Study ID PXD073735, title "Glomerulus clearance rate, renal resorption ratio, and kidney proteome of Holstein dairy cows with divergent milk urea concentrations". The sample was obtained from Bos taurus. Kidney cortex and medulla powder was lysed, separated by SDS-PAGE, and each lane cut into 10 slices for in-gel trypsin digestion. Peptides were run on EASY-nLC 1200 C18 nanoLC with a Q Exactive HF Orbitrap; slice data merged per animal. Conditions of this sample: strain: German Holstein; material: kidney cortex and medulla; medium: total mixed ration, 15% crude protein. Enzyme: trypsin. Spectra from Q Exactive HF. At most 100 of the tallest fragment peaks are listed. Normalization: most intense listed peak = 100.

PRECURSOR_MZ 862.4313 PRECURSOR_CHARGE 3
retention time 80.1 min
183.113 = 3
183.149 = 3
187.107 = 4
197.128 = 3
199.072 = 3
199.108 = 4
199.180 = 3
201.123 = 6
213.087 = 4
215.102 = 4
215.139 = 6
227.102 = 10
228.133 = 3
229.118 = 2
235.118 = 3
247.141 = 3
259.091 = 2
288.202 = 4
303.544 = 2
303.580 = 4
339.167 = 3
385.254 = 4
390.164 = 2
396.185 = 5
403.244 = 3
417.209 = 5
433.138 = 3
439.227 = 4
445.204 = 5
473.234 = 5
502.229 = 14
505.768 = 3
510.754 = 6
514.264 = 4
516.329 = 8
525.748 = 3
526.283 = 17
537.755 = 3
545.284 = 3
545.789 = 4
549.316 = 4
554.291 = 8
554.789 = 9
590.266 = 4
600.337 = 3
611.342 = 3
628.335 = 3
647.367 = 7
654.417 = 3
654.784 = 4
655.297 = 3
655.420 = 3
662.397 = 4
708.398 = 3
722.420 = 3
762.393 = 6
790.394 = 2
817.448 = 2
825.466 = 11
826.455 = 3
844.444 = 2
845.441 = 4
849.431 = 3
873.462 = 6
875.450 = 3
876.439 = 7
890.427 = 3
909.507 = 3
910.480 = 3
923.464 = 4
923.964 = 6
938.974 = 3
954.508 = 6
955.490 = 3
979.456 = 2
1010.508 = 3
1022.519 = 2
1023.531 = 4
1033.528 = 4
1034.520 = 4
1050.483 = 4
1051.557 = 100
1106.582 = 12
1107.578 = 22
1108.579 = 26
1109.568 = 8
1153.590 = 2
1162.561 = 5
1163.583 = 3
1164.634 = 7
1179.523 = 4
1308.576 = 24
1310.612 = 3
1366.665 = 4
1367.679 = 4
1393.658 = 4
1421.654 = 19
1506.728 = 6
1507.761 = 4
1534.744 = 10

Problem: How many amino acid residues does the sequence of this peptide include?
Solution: 20 residues long.

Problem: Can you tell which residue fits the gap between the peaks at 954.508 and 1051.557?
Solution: The interval measures 97.049 and matches proline (P), residue mass 97.053.

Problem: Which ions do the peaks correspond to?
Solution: {"288.202": "y2 +IR", "549.316": "y4 +NF", "662.397": "y5 +L", "825.466": "y6 +Y", "954.508": "y7 +E", "1051.557": "y8 +P", "526.283": "y8(2+)", "1164.634": "y9 +I", "403.244": "b3 +RVF", "516.329": "b4 +I", "647.367": "b5 +M", "762.393": "b6 +D", "876.439": "b7 +N", "1050.483": "b8 +C(pam)", "525.748": "b8(2+)", "1179.523": "b9 +E", "590.266": "b9(2+)", "1308.576": "b10 +E", "654.784": "b10(2+)", "1421.654": "b11 +L", "1534.744": "b12 +I", "1033.528": "y8-18", "1034.520": "y8-17", "1393.658": "a11", "199.108": "PE-28 internal", "227.102": "PE internal", "228.133": "LN internal", "259.091": "EE internal", "390.164": "PEY internal", "433.138": "C(pam)EE internal"}

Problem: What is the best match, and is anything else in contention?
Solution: RVFIMDNC(pam)EELIPEYLNFIR (secure, 99%)

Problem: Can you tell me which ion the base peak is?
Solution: m/z 1051.557 represents y8, namely the last 8 residues (PEYLNFIR), charge 1+.